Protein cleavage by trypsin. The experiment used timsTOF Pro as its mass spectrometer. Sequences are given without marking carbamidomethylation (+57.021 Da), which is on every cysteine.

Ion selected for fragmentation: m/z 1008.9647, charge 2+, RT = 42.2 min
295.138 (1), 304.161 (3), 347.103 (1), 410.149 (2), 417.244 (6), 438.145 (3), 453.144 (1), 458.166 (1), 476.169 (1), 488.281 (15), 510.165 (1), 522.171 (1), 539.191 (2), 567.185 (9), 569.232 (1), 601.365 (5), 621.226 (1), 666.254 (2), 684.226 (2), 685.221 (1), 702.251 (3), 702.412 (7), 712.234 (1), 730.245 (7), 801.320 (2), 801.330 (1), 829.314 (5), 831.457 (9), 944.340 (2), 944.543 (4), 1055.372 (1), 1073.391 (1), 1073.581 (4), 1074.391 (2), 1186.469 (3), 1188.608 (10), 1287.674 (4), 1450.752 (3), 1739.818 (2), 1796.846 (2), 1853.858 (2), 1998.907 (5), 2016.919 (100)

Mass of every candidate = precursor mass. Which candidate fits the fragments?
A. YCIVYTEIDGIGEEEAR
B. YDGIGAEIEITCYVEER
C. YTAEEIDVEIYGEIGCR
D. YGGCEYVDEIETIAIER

YGGCEYVDEIETIAIER (D). b and y ions matched to peaks: 1 for A, 2 for B, 1 for C and 21 for D.

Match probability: 99%
Annotated peaks: 304.16 is y2; 347.10 is int(GCE); 410.15 is a4; 417.24 is y3; 438.15 is b4; 453.14 is int(CEY); 488.28 is y4; 510.17 is int(GCEY); 539.19 is a5; 567.19 is b5; 601.37 is y5; 702.25 is a6; 702.41 is y6; 712.23 is b6-H2O; 730.25 is b6; 801.32 is a7; 829.31 is b7; 831.46 is y7; 944.34 is b8; 944.54 is y8; 1055.37 is b9-H2O; 1073.39 is b9; 1073.58 is y9; 1074.39 is b9 isotope; 1186.47 is b10; 1188.61 is y10; 1287.67 is y11; 1450.75 is y12; 1739.82 is y14; 1796.85 is y15; 1853.86 is y16; 2016.92 is prec